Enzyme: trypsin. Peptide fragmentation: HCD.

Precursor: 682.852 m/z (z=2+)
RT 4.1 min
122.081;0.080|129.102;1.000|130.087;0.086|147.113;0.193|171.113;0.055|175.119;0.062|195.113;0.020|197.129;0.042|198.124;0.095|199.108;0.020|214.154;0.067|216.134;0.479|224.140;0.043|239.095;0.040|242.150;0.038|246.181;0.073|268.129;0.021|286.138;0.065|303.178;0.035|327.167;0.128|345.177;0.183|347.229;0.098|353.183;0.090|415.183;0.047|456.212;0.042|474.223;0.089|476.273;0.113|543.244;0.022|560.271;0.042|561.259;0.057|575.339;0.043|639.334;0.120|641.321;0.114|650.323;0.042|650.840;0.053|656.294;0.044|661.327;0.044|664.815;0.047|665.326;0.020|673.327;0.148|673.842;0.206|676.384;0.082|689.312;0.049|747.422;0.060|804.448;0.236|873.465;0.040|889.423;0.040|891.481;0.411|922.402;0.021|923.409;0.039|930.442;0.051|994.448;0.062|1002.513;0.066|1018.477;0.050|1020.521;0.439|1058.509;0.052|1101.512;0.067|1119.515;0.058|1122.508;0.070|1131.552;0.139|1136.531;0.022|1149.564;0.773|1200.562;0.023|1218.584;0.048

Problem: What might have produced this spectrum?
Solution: SKEESGATVETVK
Certainty: 99%

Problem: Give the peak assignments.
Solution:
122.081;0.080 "?"|129.102;1.000 "y1-H2O+"|130.087;0.086 "y1-NH3+"|147.113;0.193 "y1+"|171.113;0.055 "?"|175.119;0.062 "?"|195.113;0.020 "?"|197.129;0.042 "?"|198.124;0.095 "b2-H2O+"|199.108;0.020 "b2-NH3+"|214.154;0.067 "?"|216.134;0.479 "b2+"|224.140;0.043 "?"|239.095;0.040 "?"|242.150;0.038 "?"|246.181;0.073 "y2+"|268.129;0.021 "?"|286.138;0.065 "?"|303.178;0.035 "?"|327.167;0.128 "b3-H2O+"|345.177;0.183 "b3+"|347.229;0.098 "y3+"|353.183;0.090 "?"|415.183;0.047 "?"|456.212;0.042 "b4-H2O+"|474.223;0.089 "b4+"|476.273;0.113 "y4+"|543.244;0.022 "b5-H2O+"|560.271;0.042 "?"|561.259;0.057 "b5+"|575.339;0.043 "y5+"|639.334;0.120 "y12++"|641.321;0.114 "?"|650.323;0.042 "?"|650.840;0.053 "?"|656.294;0.044 "?"|661.327;0.044 "?"|664.815;0.047 "?"|665.326;0.020 "?"|673.327;0.148 "?"|673.842;0.206 "p-H2O++"|676.384;0.082 "y6+"|689.312;0.049 "b7+"|747.422;0.060 "y7+"|804.448;0.236 "y8+"|873.465;0.040 "y9-H2O+"|889.423;0.040 "b9+"|891.481;0.411 "y9+"|922.402;0.021 "?"|923.409;0.039 "?"|930.442;0.051 "?"|994.448;0.062 "?"|1002.513;0.066 "y10-H2O+"|1018.477;0.050 "b10+"|1020.521;0.439 "y10+"|1058.509;0.052 "?"|1101.512;0.067 "b11-H2O+"|1119.515;0.058 "b11+"|1122.508;0.070 "?"|1131.552;0.139 "y11-H2O+"|1136.531;0.022 "?"|1149.564;0.773 "y11+"|1200.562;0.023 "b12-H2O+"|1218.584;0.048 "b12+"

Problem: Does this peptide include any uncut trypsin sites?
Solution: n = 1; after K2.

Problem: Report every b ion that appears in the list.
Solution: b2, b3, b4, b5, b7, b9, b10, b11 and b12.